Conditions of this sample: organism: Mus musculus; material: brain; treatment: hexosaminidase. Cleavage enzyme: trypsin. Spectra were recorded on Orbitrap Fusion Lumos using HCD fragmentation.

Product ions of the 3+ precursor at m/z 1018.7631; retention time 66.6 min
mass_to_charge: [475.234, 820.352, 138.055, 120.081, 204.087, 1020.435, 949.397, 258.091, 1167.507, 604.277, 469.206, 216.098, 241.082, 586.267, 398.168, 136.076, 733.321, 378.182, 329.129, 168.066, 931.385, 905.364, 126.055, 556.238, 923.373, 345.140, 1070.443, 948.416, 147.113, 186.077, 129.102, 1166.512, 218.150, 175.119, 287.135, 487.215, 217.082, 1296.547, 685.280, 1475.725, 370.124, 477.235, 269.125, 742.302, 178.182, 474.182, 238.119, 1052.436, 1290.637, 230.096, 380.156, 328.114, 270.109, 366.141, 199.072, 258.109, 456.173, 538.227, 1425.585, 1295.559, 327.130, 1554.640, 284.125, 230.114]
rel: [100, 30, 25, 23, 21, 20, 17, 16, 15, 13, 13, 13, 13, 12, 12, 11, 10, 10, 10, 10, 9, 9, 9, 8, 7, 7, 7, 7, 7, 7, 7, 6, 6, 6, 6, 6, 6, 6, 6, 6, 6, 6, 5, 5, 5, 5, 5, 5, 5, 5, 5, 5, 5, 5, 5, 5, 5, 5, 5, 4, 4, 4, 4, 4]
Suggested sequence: EGTQASEGYFSQSQEEEFAQ[Deamidated]SEEPC[Carbamidomethyl]AK (0.98)
Mods: deamidation on Q20 and carbamidomethylation on C25 | Chemical formula: C127H184N32O54S | Monoisotopic mass: 3053.2356 Da | Intensity explained: 75% | Bonds covered: 16 of 26 | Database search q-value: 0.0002 | From protein: Drebrin (Dbn1, Q9QXS6) | Taxon: Mus musculus
Matched peaks:
120.081 → Imm-F
129.102 → y1-H2O
136.076 → Imm-Y
147.113 → y1
199.072 → int(SE-H2O)
216.098 → int(SQ)
217.082 → int(SE)
218.150 → y2
230.096 → int(PC[Carbamidomethyl]-CO)
230.114 → int(TQ)
238.119 → y4 2+
258.091 → int(PC[Carbamidomethyl])
258.109 → int(QE)
269.125 → int(GTQ-H2O)
270.109 → b3-H2O
287.135 → int(GTQ)
327.130 → int(SQE-H2O)
329.129 → int(PC[Carbamidomethyl]A)
345.140 → int(SQE)
378.182 → y3
398.168 → b4-H2O
469.206 → b5-H2O
474.182 → int(SQEE)
475.234 → y4
487.215 → b5
556.238 → b6-H2O
586.267 → y5-H2O
604.277 → y5
685.280 → b7-H2O
733.321 → y6
742.302 → b8-H2O
820.352 → y7
905.364 → b9-H2O
923.373 → b9
931.385 → y8-H2O
949.397 → y8
1020.435 → y9
1052.436 → b10-H2O
1070.443 → b10
1167.507 → y10
1296.547 → y11
1425.585 → y12
1554.640 → y13